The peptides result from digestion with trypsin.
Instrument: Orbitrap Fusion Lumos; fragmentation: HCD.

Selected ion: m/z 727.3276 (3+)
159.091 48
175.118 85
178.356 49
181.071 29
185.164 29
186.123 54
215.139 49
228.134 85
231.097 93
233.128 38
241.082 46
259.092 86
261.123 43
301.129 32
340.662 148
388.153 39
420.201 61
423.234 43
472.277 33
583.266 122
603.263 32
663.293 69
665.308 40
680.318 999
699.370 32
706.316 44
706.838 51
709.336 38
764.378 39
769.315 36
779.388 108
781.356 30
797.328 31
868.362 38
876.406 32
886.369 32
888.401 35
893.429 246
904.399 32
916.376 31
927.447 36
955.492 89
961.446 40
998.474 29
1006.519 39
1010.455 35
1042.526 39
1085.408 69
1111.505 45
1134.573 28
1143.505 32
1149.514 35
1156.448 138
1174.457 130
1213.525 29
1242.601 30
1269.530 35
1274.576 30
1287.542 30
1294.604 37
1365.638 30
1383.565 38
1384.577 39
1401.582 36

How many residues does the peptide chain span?
It has 19 residues.

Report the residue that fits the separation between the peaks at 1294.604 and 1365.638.
Spacing 71.034 -> alanine (A), residue mass 71.037.

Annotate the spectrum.
175.12 is y1+, 420.20 is y3+, 583.27 is y4+, 680.32 is y5+, 340.66 is y5++, 779.39 is y6+, 893.43 is y7+, 1006.52 is y8+, 1134.57 is y10+, 1294.60 is y11+, 1365.64 is y12+, 961.45 is y17++, 259.09 is b2+, 886.37 is b8+, 1174.46 is b11+, 1287.54 is b12+, 1401.58 is b13+, 663.29 is y5-NH3+, 876.41 is y7-NH3+, 241.08 is b2-H2O+, 388.15 is b3-H2O+, 797.33 is b7-H2O+, 868.36 is b8-H2O+, 1085.41 is b10-H2O+, 1156.45 is b11-H2O+, 1269.53 is b12-H2O+, 1383.57 is b13-H2O+, 231.10 is a2+, 228.13 is internal IN, 233.13 is internal PY-CO, 261.12 is internal PY, 1384.58 is b13-H2O+ iso1

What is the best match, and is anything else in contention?
EEFSQGHAC[Carbamidomethyl]GAINVPYMNR
Reliability: high
Not ruled out: nothing close

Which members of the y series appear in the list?
y1, y3, y4, y5, y6, y7, y8, y10, y11, y12 and y17.

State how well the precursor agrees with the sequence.
The expected m/z is 727.3264, making the error +1.6 ppm.

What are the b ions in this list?
b2, b8, b11, b12 and b13.